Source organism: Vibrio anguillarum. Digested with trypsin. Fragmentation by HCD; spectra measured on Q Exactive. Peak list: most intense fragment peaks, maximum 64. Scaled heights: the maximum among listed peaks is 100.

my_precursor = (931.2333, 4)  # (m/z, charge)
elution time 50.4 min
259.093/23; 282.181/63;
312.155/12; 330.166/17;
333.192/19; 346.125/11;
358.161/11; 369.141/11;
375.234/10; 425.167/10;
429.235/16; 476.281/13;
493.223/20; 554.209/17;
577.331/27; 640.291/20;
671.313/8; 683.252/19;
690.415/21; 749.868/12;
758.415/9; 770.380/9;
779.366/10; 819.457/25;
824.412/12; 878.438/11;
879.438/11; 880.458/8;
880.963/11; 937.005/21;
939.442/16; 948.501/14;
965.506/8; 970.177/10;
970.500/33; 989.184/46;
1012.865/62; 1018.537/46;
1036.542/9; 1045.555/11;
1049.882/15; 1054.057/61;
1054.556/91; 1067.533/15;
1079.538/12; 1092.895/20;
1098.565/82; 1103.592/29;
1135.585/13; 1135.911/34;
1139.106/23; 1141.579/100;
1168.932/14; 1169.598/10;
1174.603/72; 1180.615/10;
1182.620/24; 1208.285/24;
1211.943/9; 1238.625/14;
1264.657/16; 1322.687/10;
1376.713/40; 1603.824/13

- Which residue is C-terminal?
  R = arginine.

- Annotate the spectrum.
  375.234 -> y3+ +SLR | 476.281 -> y4+ +T | 577.331 -> y5+ +T | 690.415 -> y6+ +L | 819.457 -> y7+ +E | 948.501 -> y8+ +E | 1079.538 -> y9+ +M | 1603.824 -> y13+ | 880.458 -> y14++ +R | 937.005 -> y15++ +L | 1018.537 -> y16++ +Y | 1054.057 -> y17++ +A | 1103.592 -> y18++ +V | 1139.106 -> y19++ +A | 1182.620 -> y20++ +S | 1376.713 -> y24++ | 970.177 -> y25+++ +R | 989.184 -> y26+++ +G | 1012.865 -> y27+++ +A | 1098.565 -> y29+++ +EQ | 1141.579 -> y30+++ +E | 1174.603 -> y31+++ +V | 1208.285 -> y32+++ +T | 429.235 -> b4+ | 970.500 -> b9+ | 282.181 -> b3-H2O+ | 749.868 -> b15-H2O++ | 259.093 -> int(EE) | 312.155 -> int(TVE-H2O) | 330.166 -> int(TVE) | 358.161 -> int(VEE) | 880.963 -> y14++ iso1 | 1054.556 -> y17++ iso1

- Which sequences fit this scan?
  VTVEEQAGRPGAYSAVAYLRPWLQMEELTTSLR
Estimated confidence: confident, 99%

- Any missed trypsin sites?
  None.

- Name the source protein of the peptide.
  Type VI secretion system contractile sheath large subunit (tssC, A0AAW4AG65), residues 454 to 486 (not unique: other genes encoding it, 1).

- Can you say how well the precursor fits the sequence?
  Calculated m/z: 931.2306; error: +2.9 ppm.

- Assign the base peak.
  m/z 1141.579 is labelled y30+++, which refers to the last 30 residues (EEQAGRPGAYSAVAYLRPWLQMEELTTSLR), charge 3+.